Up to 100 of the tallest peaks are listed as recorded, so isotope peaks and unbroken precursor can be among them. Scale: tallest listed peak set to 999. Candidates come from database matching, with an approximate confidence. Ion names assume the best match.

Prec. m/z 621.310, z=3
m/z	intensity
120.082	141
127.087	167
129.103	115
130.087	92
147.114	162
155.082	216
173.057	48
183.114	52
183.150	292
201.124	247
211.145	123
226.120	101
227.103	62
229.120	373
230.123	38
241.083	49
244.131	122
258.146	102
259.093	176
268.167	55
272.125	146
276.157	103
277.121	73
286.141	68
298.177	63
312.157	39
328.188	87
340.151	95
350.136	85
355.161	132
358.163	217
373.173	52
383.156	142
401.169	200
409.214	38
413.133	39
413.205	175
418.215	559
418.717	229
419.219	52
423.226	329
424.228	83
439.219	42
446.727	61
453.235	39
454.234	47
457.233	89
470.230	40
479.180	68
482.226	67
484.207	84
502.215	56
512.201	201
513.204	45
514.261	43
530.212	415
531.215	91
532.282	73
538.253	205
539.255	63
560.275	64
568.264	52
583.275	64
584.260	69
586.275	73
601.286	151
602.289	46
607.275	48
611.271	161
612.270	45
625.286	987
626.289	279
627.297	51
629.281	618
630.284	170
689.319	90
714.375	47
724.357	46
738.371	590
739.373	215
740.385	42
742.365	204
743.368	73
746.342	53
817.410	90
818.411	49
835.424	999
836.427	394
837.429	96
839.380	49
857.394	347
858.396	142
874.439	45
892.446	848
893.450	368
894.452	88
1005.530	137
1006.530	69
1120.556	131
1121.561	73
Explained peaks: 120.08 is Imm-F | 127.09 is internal GP-CO | 129.10 is y1-H2O+ | 130.09 is y1-NH3+ | 147.11 is y1+ | 155.08 is internal GP | 173.06 is b2+ | 183.11 is internal LS-H2O | 183.15 is internal PL-CO | 201.12 is internal LS | 211.15 is internal PL | 229.12 is internal VE | 230.12 is internal VE isotope | 241.08 is internal EE-H2O | 244.13 is a3+ | 258.15 is y2-H2O+ | 259.09 is internal EE | 268.17 is internal LGP | 272.13 is b3+ | 276.16 is y2+ | 277.12 is internal FE | 286.14 is internal GVE | 298.18 is internal PLS | 328.19 is internal VLD | 340.15 is internal VEE-H2O | 350.14 is internal SDF | 358.16 is internal VEE | 373.17 is a4+ | 383.16 is b4-H2O+ | 401.17 is b4+ | 409.21 is y7-H2O++ | 413.21 is internal PLSD | 418.22 is y7++ | 418.72 is y7++ isotope | 419.22 is y7++ 2nd isotope | 423.23 is y3+ | 424.23 is y3+ isotope | 446.73 is y8++ | 457.23 is internal VEEV | 479.18 is internal SDFE | 502.22 is a5+ | 512.20 is b5-H2O+ | 513.20 is b5-H2O+ isotope | 530.21 is b5+ | 531.22 is b5+ isotope | 538.25 is y4+ | 539.26 is y4+ isotope | 560.28 is internal PLSDF | 601.29 is a6+ | 602.29 is a6+ isotope | 607.28 is y5-H2O+ | 611.27 is b6-H2O+ | 612.27 is b6-H2O+ isotope | 625.29 is y5+ | 626.29 is y5+ isotope | 627.30 is y5+ 2nd isotope | 629.28 is b6+ | 630.28 is b6+ isotope | 689.32 is internal PLSDFE | 714.38 is a7+ | 724.36 is b7-H2O+ | 738.37 is y6+ | 739.37 is y6+ isotope | 742.37 is b7+ | 743.37 is b7+ isotope | 817.41 is y7-H2O+ | 818.41 is y7-H2O+ isotope | 835.42 is y7+ | 836.43 is y7+ isotope | 837.43 is y7+ 2nd isotope | 839.38 is b8-H2O+ | 857.39 is b8+ | 858.40 is b8+ isotope | 874.44 is y8-H2O+ | 892.45 is y8+ | 893.45 is y8+ isotope | 894.45 is y8+ 2nd isotope | 1005.53 is y9+ | 1006.53 is y9+ isotope | 1120.56 is y10+ | 1121.56 is y10+ isotope
Possible identities: {"N[+0.9840]GVEEVLDLGPLSDFEK": "99%"}
Elemental formula: C82H128N18O31
Calculated mass: 1860.8993 Da
Share of listed intensity explained: 93%
Bond coverage: 15 of 16
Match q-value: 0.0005
Precursor neutral mass: 1860.908 Da

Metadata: The sample comes from Arabidopsis thaliana. Sample details: strain: Col-0; genotype: wild type; material: seedlings (cotyledons); treatment: lincomycin; time: 6 days after sowing; extract: soluble protein fraction. The sample was digested using trypsin. Spectra were acquired on Q Exactive.